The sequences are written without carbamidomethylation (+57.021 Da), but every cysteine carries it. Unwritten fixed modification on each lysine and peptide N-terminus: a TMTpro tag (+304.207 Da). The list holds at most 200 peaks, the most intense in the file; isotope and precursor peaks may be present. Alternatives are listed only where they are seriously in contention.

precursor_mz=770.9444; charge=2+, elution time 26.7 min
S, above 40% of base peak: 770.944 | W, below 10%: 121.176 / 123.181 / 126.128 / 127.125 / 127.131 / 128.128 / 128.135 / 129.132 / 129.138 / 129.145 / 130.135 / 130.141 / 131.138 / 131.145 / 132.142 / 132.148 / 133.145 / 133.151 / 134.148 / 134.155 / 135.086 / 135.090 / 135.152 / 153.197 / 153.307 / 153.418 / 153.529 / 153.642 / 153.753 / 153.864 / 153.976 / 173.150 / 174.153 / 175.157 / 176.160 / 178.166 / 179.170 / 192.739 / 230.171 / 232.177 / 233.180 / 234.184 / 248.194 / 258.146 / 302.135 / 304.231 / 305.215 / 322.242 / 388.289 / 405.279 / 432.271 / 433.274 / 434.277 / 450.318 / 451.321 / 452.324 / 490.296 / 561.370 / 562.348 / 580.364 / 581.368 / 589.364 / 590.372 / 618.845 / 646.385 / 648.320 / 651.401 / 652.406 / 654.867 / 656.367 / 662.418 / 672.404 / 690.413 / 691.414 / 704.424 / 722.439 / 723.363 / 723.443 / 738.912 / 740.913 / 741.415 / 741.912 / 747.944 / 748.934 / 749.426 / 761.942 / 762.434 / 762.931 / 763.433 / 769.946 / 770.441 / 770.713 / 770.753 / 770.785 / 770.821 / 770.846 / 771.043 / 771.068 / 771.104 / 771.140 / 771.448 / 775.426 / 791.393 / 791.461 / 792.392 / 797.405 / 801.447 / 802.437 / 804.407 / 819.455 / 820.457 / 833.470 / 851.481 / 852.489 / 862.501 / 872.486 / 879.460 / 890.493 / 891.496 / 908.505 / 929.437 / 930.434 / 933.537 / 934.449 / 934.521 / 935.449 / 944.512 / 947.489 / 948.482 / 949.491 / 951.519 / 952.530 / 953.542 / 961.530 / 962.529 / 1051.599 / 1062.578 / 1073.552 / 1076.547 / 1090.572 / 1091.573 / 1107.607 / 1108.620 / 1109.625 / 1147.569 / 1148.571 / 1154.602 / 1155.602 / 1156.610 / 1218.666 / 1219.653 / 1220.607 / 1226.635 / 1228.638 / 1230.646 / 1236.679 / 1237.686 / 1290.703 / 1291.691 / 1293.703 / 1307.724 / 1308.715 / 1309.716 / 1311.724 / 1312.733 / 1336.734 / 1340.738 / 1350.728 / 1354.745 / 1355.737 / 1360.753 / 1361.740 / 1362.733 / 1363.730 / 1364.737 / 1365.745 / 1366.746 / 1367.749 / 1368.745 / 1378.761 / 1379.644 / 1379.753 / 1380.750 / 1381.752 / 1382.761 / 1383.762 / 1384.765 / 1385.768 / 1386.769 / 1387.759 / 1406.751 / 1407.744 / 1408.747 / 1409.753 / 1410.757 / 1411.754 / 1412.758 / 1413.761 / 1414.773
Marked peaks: 451.321 y1 +K; 580.364 y2 +E; 651.401 y3 +A; 722.439 y4 +A; 851.481 y5 +E; 952.530 y6 +T; 1051.599 y7 +V; 1108.620 y8 +G; 433.274 b1 +Q; 490.296 b2 +G; 589.364 b3 +V; 690.413 b4 +T; 819.455 b5 +E; 890.493 b6 +A; 961.530 b7 +A; 1090.572 b8 +E; 562.348 y2-H2O; 704.424 y4-H2O; 833.470 y5-H2O; 934.521 y6-H2O; 672.404 b4-H2O; 801.447 b5-H2O; 872.486 b6-H2O; 944.512 b7-NH3; 1073.552 b8-NH3; 405.279 a1; 561.370 a3; 662.418 a4; 791.461 a5; 862.501 a6; 933.537 a7; 1062.578 a8; 761.942 prec-H2O^2+; 762.434 prec-NH3^2+; 770.944 prec^2+; 258.146 int(GVT); 302.135 int(TEA); 305.215 whole tag; 126.128 reporter ion; 127.125 reporter ion; 127.131 reporter ion; 128.128 reporter ion; 128.135 reporter ion; 129.132 reporter ion; 129.138 reporter ion; 129.145 reporter ion; 130.135 reporter ion; 130.141 reporter ion; 131.138 reporter ion; 131.145 reporter ion; 132.142 reporter ion; 132.148 reporter ion; 133.145 reporter ion; 133.151 reporter ion; 134.148 reporter ion; 134.155 reporter ion; 135.152 reporter ion; 434.277 b1 13C; 452.324 y1 13C; 581.368 y2 13C; 590.372 b3 13C; 652.406 y3 13C; 691.414 b4 13C; 723.443 y4 13C; 762.931 prec-NH3^2+ 13C; 763.433 prec-NH3^2+ 13C2; 820.457 b5 13C; 852.489 y5 13C; 891.496 b6 13C; 953.542 y6 13C; 962.529 b7 13C; 1091.573 b8 13C; 1109.625 y8 13C
Ranked matches:
  QGVTEAAEK | 99%
PTMs: only the fixed ones
Elemental formula: C54[13C]14H115N13[15N]4O22
Matched intensity: 77%
Backbone bonds with an ion: 8 of 8
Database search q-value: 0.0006
Order not fixed by the main ion series: none

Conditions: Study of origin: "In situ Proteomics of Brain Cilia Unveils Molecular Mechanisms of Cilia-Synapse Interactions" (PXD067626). Derived from Mus musculus. Proteolysis was carried out with trypsin. Acquired with HCD fragmentation.